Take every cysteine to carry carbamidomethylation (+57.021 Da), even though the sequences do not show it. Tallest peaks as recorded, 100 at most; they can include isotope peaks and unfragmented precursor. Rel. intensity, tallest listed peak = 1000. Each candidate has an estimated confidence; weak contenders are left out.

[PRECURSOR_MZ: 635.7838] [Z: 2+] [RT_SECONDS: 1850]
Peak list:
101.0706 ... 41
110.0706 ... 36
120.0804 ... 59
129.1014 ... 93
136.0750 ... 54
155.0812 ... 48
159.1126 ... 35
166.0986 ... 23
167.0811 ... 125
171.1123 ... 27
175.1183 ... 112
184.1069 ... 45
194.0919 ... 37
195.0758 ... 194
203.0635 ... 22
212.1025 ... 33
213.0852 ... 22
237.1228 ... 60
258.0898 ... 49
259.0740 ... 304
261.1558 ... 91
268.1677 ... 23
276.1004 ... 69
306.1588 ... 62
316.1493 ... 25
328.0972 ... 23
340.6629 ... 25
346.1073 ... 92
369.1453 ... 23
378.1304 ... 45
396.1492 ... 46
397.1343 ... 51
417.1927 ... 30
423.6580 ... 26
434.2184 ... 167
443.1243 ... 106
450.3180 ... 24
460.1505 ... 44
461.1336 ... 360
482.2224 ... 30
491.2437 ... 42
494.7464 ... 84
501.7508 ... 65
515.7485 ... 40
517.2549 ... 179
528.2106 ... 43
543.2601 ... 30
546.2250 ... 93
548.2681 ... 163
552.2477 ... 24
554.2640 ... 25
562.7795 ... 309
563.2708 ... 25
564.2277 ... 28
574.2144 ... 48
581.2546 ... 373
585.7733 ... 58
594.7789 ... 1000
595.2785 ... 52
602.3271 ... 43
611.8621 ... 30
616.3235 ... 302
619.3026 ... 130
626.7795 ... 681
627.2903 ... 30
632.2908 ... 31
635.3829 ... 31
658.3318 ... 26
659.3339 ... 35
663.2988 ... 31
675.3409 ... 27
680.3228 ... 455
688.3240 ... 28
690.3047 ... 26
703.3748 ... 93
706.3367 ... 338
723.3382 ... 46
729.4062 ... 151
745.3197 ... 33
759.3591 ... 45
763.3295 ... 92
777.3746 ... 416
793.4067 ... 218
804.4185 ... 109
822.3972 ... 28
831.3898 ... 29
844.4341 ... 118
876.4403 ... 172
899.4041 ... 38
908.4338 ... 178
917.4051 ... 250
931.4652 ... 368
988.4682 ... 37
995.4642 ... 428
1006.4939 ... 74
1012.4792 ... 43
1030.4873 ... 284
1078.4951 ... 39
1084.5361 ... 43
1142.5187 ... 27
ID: QM[Oxidation]SDIVM[Oxidation]QMR
Confidence: 99%
PTMs: oxidation on M2 and oxidation on M7; Theoretical neutral mass: 1269.5516 Da; Precursor mass error: +1.2 ppm; Explained intensity: 45%; Cleavages seen: 8 of 9; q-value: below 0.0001; Source protein: Rhoptry neck protein RON3 (RON3, S8EX30); Organism: Toxoplasma gondii; Measured neutral mass: 1269.553 Da; Order taken from the database: Q1-M2
Peak annotations:
- 101.0706: a1
- 175.1183: y1
- 212.1025: b2-CH4SO
- 258.0898: b2-H2O
- 259.0740: b2-NH3
- 276.1004: b2
- 306.1588: y2
- 316.1493: int. SDI
- 340.6629: y5 2+
- 346.1073: b3-NH3
- 417.1927: y3-NH3
- 434.2184: y3
- 460.1505: b4-H2O
- 461.1336: b4-NH3
- 517.2549: y4-CH4SO
- 564.2277: y4-NH3
- 574.2144: b5-NH3
- 581.2546: y4
- 616.3235: y5-CH4SO
- 626.7795: precursor-H2O 2+
- 663.2988: y5-NH3
- 680.3228: y5
- 690.3047: b6
- 729.4062: y6-CH4SO
- 793.4067: y6
- 844.4341: y7-CH4SO
- 908.4338: y7
- 931.4652: y8-CH4SO
- 995.4642: y8
- 1078.4951: y9-CH4SO
Looks chimeric with: MKEATSDPGLVASAGTEGGK [z=3] - y3 261.1558, y5 491.2437, y6 548.2681, y7 619.3026, y8 706.3367, b7 763.3295, y9 777.3746, y10 876.4403, b9 917.4051, b10 1030.4873

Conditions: The analysed material came from Toxoplasma gondii ME49. Protein cleavage by trypsin. What were the spectra measured on? Orbitrap Eclipse.